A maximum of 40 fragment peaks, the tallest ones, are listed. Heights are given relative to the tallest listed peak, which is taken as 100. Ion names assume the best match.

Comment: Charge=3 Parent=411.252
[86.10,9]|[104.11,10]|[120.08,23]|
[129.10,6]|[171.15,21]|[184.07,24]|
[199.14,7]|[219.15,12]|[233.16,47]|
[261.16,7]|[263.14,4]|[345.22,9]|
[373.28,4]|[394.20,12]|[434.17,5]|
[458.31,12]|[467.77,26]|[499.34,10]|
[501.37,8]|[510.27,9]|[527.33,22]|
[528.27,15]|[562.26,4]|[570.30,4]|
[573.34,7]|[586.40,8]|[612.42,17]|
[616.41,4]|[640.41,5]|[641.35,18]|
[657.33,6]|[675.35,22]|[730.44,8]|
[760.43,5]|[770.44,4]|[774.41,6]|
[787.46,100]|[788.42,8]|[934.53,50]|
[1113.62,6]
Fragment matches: 373.28 is y3+ +LIK; 501.37 is y4+ +K; 616.41 is y5+ +D; 730.44 is y6+ +N; 787.46 is y7+ +G; 934.53 is y8+ +F; 467.77 is y8++; 199.14 is b2+ +VV; 129.10 is y1-H2O+; 770.44 is y7-NH3+; 171.15 is a2+; 434.17 is internal-FGND; 86.10 is L/I immonium; 120.08 is F immonium
Candidate: VVVFGNDKLIK - 0.99
Modified residues: none; Chemical formula: C58H98N14O15; Theoretical neutral mass: 1230.7336 Da; Intensity explained: 47%; Cleavages seen: 7 of 10; Source protein: ATP synthase F(1) complex subunit alpha, mitochondrial (Atp5f1a, Q03265); Position in protein: 116-126; Taxon: Mus musculus; Observed mass: 1230.734 Da

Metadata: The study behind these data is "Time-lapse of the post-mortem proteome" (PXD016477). Organism: Mus musculus. Experimental condition: strain: CBB6F1; material: mandible (dentary); genotype: wild type; treatment: post-mortem at 21 °C; time: 24 h post-mortem. Digested with trypsin. The instrument used was Q Exactive.